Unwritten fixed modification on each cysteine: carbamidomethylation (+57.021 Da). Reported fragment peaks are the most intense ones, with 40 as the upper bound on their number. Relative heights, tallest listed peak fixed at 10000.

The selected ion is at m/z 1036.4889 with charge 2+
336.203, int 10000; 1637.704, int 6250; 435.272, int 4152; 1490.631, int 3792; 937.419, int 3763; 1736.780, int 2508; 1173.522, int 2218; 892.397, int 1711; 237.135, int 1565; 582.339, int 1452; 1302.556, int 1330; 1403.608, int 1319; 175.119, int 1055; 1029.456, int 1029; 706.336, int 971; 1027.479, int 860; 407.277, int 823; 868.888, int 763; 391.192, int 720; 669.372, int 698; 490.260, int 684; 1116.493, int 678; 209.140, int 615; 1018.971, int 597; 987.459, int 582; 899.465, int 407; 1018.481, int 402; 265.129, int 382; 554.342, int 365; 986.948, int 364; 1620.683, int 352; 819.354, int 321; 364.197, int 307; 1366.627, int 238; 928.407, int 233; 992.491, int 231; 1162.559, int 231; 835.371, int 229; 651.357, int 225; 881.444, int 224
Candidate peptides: {"VVHVFSTEGSHGESEVSER": "99%"}
Chemical formula: C87H134N26O33
Intensity explained: 95%
Bond coverage: 16 of 18
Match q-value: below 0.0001
Organism: Myxococcus xanthus
Measured neutral mass: 2070.963 Da
Order taken from the database: S14-E15, S17-E18
Peaks accounted for: 175.119 -> y1; 391.192 -> y3; 490.260 -> y4; 706.336 -> y6; 835.371 -> y7; 892.397 -> y8; 1029.456 -> y9; 1116.493 -> y10; 1173.522 -> y11; 1302.556 -> y12; 1403.608 -> y13; 1490.631 -> y14; 1637.704 -> y15; 819.354 -> y15^2; 1736.780 -> y16; 868.888 -> y16^2; 937.419 -> y17^2; 986.948 -> y18^2; 336.203 -> b3; 435.272 -> b4; 582.339 -> b5; 669.372 -> b6; 899.465 -> b8; 1366.627 -> b13; 1620.683 -> y15-NH3; 928.407 -> y17-H2O^2; 651.357 -> b6-H2O; 881.444 -> b8-H2O; 1162.559 -> b11-H2O; 407.277 -> a4; 554.342 -> a5; 1027.479 -> precursor-H2O^2; 209.140 -> internal VH-CO; 237.135 -> internal VH

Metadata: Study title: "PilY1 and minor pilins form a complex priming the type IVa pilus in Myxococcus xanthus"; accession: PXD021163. The sample derives from Myxococcus xanthus DK 1622. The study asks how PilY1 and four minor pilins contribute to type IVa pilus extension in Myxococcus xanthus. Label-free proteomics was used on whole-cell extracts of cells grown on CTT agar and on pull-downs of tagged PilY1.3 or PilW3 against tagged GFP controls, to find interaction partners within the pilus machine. Sample details: strain: DK1622 derivative. Proteolytic enzyme: trypsin. Spectra were acquired on Q Exactive.